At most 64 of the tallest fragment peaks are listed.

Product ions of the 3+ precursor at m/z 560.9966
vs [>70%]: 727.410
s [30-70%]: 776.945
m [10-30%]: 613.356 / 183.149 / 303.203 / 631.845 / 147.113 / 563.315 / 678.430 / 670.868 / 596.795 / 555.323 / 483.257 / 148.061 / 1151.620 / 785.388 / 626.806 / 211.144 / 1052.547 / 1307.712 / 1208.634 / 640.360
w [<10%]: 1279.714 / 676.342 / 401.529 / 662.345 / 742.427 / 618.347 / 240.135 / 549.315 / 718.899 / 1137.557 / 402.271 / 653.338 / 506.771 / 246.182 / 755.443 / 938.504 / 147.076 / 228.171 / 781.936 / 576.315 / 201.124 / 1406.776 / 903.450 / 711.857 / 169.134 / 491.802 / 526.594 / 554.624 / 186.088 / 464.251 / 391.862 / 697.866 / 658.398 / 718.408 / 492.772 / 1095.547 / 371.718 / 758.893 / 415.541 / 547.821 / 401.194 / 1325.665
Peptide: KVLDAVRGSPAANVGVK - 0.99
PTMs: none
Precursor error: -0.2 ppm
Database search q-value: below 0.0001
Taxon: Bos taurus
Observed mass: 1679.968 Da
Stretches of unproven order: A5-S9, P10-A11, A12-N13
Interpreted peaks: 147.113 is y1, 186.088 is int AN, 211.144 is b2-NH3, 228.171 is b2, 240.135 is int PAA, 246.182 is y2, 303.203 is y3, 402.271 is y4, 547.821 is b11++, 555.323 is precursor-NH3+++, 613.356 is y13++, 631.845 is b13-NH3++, 640.360 is b13++, 670.868 is y14++, 718.408 is b15++, 718.899 is y15-NH3++, 727.410 is y15++, 755.443 is y8, 776.945 is y16++, 1279.714 is b13

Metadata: There was no protease digestion in this experiment. The experiment used Q Exactive as its mass spectrometer.